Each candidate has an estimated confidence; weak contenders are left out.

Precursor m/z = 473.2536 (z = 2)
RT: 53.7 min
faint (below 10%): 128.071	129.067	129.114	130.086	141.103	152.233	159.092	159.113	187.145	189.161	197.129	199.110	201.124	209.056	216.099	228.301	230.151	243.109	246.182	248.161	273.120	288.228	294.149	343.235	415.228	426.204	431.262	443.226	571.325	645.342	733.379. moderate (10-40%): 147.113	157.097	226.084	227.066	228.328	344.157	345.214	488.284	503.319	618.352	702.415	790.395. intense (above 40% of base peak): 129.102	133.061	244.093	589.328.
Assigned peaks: 147.11 y1 +K, 246.18 y2 +V, 431.26 y4 +NA, 488.28 y5 +G, 589.33 y6 +T, 702.42 y7 +I, 244.09 b2 +DQ, 129.10 y1-H2O, 130.09 y1-NH3, 571.33 y6-H2O, 226.08 b2-H2O, 227.07 b2-NH3, 216.10 a2, 243.11 internal GNA, 273.12 internal TGN, 344.16 internal TGNA
Top candidate: DQITGNAVK
Probability correct: 99%
Calculated monoisotopic mass: 944.4927 Da | Intensity explained: 55% | Backbone bonds with an ion: 6 of 8 | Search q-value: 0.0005 | From protein: PilA1 (pilA1, B6SE73) | Location: 77-85 | Precursor neutral mass: 944.493 Da

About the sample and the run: The origin of the sample is Kingella kingae PYKK081. Proteomic identification of proteins in purified type IV pili from wild-type Kingella kingae strain KK03, used to find the minor pilins that make up the pilus. A single pilus preparation was analysed; the rest of the study used genetics, adherence, motility and transformation assays. The sample: strain: KK03; genotype: wild type; material: purified type IV pili; medium: chocolate agar. Digestion enzyme: trypsin. Spectra from Orbitrap Exploris 480.